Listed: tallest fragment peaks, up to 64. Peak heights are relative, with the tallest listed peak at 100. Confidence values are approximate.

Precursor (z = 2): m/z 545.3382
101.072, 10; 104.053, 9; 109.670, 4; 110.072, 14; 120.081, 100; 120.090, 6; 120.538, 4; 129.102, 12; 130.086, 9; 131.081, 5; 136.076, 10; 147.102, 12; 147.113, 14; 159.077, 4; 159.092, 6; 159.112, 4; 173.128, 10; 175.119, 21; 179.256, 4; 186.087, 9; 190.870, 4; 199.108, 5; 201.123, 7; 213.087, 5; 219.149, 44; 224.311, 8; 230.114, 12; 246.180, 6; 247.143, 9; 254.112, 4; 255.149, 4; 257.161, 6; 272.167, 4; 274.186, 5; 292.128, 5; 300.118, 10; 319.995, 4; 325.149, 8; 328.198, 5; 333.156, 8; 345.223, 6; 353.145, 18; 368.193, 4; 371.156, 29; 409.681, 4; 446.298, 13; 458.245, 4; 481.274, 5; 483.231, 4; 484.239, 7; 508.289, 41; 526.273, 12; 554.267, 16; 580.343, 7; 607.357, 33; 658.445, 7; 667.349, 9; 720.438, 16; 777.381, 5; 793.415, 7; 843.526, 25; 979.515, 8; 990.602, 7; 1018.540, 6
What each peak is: y1 +K 147.113, y2 +V 246.180, y4 +TV 446.298, y6 +LV 658.445, y8 +GQ 843.526, y9 +F 990.602, b2 +VF 247.143, y1-H2O 129.102, y1-NH3 130.086, a2 219.149, int FGQ 333.156, immonium Q 101.072, immonium F 120.081
Call: VFGQLVTVVK - 99%
Matched intensity: 36%
Order taken from the database: G3-Q4, L5-V6, T7-V8

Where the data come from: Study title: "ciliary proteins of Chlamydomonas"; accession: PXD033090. Organism of origin: Chlamydomonas reinhardtii. Cilia isolated by pH shock deciliation and sucrose gradient; RIPA lysis, acetone precipitation, reduction/alkylation, trypsin digestion in SDC; nano-LC C18 (EASY-nLC1200) on Q Exactive HF-X, DDA top 20 HCD; label-free quantification. Sample details: strain: 21gr (CC-1690, mt+); genotype: wild type; material: cilia. The digest was prepared with trypsin. Fragmentation type: HCD.